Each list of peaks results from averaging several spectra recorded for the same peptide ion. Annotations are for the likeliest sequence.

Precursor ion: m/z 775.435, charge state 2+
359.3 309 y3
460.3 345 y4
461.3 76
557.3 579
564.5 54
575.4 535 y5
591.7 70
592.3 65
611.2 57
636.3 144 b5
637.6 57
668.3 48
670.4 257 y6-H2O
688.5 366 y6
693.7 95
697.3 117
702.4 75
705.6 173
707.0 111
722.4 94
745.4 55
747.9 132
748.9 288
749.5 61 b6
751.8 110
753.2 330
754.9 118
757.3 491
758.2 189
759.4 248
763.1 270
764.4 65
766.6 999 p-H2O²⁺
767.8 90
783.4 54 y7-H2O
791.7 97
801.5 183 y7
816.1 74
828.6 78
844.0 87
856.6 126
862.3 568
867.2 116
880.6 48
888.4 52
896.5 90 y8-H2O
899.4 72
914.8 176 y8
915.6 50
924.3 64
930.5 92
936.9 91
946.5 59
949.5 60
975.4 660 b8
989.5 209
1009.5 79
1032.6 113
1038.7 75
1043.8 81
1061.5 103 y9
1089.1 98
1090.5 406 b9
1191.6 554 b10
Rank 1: FDILFLILDTPSR
Probability: 99%
Mods: none
Chemical formula: C74H116N16O20
Share of listed intensity explained: 45%
Cleavages seen: 7 of 12
Source protein: DNA replication licensing factor mcm7 (mcm7, O75001)
Location: 537-549

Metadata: Material from Schizosaccharomyces pombe was analysed. Ions fragmented via CID. Fragment m/z values are accurate only to about 0.5.